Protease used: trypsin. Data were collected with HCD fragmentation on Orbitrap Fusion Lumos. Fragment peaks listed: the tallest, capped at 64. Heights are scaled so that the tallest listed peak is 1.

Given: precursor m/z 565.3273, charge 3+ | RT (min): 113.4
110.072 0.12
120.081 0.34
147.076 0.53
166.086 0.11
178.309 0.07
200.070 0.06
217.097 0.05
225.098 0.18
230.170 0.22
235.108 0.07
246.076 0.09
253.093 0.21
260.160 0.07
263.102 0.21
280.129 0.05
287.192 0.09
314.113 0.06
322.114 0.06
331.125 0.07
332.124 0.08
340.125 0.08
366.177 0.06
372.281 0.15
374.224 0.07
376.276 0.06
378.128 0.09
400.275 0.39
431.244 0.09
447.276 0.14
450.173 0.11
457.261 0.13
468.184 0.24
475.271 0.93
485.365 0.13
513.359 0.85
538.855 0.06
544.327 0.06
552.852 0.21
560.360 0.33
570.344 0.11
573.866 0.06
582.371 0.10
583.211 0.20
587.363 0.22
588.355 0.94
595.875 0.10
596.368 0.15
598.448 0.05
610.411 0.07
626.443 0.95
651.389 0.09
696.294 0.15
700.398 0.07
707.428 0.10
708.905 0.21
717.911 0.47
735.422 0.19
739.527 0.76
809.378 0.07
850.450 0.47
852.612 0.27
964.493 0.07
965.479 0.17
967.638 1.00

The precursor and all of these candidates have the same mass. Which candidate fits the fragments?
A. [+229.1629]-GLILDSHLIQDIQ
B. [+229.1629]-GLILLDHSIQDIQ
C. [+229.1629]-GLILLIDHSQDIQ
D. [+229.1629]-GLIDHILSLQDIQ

Final answer: C, [+229.1629]-GLILLIDHSQDIQ. Matched b and y ion counts: 8 for A, 9 for B, 12 for C and 7 for D.

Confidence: very high, 99%
Assignments: 110.072 [imm. H], 147.076 [y1], 225.098 [int HS], 230.170 [intact tag], 253.093 [int DH], 260.160 [y2], 287.192 [b1], 322.114 [int DHS-H2O], 331.125 [int SQD], 340.125 [int DHS], 366.177 [int IDH], 372.281 [a2], 400.275 [b2], 468.184 [int DHSQ], 485.365 [a3], 513.359 [b3], 552.852 [b8++], 587.363 [b9-H2O++], 596.368 [b9++], 598.448 [a4], 626.443 [b4], 651.389 [b10-H2O++], 708.905 [b11-H2O++], 717.911 [b11++], 739.527 [b5], 852.612 [b6], 967.638 [b7]